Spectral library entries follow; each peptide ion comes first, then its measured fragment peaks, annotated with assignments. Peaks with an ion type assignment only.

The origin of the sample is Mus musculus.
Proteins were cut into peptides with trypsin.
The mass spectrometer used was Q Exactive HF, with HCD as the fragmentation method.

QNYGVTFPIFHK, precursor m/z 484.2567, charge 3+
110.072 28 imm(H)
120.081 100 imm(F)
129.103 17 y1-H2O
130.086 4 y1-NH3
136.076 29 imm(Y)
147.113 6 y1
183.149 16 PI-CO internal
201.123 4 VT internal
211.144 11 PI internal
221.092 4 YG internal
221.129 13 TF-CO internal
225.098 10 b2-H2O
226.082 6 b2-NH3
243.109 6 b2
249.124 3 TF internal
250.119 3 NY-CO internal
257.140 10 FH-CO internal
266.161 17 y2-H2O
278.114 4 NY internal
284.172 22 y2
285.135 27 FH internal
321.192 2 y5++
335.135 3 NYG internal
358.213 5 FPI internal
388.162 4 b3-H2O
389.146 8 b3-NH3
398.219 6 IFH internal
406.173 3 b3
413.230 4 y3-H2O
431.241 17 y3
445.184 8 b4-H2O
446.167 8 b4-NH3
463.195 5 b4
495.272 8 PIFH internal
544.252 6 b5-H2O
544.324 7 y4
641.378 31 y5
646.284 3 b6-NH3
788.446 3 y6
889.493 3 y7
Assignment confidence: very strong

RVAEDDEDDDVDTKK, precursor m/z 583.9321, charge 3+
129.103 53 y1-H2O
130.087 8 y1-NH3
147.113 9 y1
187.108 9 DV-CO internal
199.072 5 DT-H2O internal
203.066 6 DD-CO internal
212.140 5 TK-H2O internal
215.103 5 DV internal
217.082 9 DT internal
227.066 8 ED-H2O internal
228.182 7 a2
230.150 18 TK internal
231.061 15 DD internal
245.077 9 ED internal
256.177 10 b2
257.197 3 y2-H2O
275.208 13 y2
299.219 8 a3
327.166 7 DTK-H2O internal
327.214 25 b3
330.130 4 DDV internal
342.093 7 EDD-H2O internal
345.178 3 DTK internal
346.088 9 DDD internal
358.244 3 y3-H2O
360.104 4 EDD internal
376.256 24 y3
428.263 9 a4
439.231 3 b4-NH3
445.157 3 DDDV internal
456.257 38 b4
473.271 6 y4-H2O
491.283 26 y4
553.274 7 b5-H2O
554.255 7 b5-NH3
571.284 56 b5
590.352 18 y5
668.300 9 b6-H2O
669.282 6 b6-NH3
686.311 100 b6
705.379 15 y6
787.360 5 a7
797.344 3 y14++
802.397 3 y7-H2O
815.354 20 b7
820.406 17 y7
912.370 4 b8-H2O
917.424 5 y8-H2O
930.382 12 b8
935.433 16 y8
1045.410 6 b9
1142.426 3 b10-H2O
1160.435 12 b10
Assignment confidence: very strong

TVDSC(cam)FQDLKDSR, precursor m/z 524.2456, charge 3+
120.081 39 imm(F)
133.043 21 imm(C(cam))
158.093 11 y1-NH3
173.129 100 a2
175.119 64 y1
201.124 16 b2
262.151 73 y2
377.178 13 y3
618.358 15 y5
619.286 11 y10-H2O++
733.385 19 y6
861.444 12 y7
1008.513 12 y8
1009.513 14 y8 iso1
Assignment confidence: very strong